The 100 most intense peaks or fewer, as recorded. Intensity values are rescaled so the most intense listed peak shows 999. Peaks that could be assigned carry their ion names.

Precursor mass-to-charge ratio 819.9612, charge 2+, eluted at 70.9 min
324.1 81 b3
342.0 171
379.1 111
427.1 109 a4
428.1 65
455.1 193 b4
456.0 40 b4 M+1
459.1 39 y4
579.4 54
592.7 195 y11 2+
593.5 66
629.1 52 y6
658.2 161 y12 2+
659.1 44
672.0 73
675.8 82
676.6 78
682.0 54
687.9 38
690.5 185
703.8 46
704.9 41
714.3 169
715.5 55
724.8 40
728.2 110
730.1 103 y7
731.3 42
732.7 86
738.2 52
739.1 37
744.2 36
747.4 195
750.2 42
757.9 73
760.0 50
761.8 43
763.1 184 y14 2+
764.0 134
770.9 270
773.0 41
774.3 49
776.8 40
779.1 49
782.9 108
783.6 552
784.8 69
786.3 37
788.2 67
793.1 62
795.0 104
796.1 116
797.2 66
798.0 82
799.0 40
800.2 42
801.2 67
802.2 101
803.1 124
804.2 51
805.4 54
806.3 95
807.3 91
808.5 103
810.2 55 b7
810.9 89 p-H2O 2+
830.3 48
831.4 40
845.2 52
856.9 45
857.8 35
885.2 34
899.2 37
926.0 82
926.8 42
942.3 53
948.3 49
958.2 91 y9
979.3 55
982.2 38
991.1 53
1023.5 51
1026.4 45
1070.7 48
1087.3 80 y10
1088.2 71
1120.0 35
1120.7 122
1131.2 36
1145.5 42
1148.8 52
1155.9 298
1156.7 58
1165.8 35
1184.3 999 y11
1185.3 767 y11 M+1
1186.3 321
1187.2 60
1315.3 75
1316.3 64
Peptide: LPLMPEEVTGLQALK 95%
Formula: C74H127N17O22S
Precursor error: +1.0 ppm
Bonds covered: 9 of 14
Observed mass: 1637.908 Da
Order not fixed by the main ion series: P2-L3, G10-L11, Q12-K15

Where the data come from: Digestion: trypsin. Spectra were acquired by CID fragmentation. Expect fragment mass errors of up to 0.5 m/z.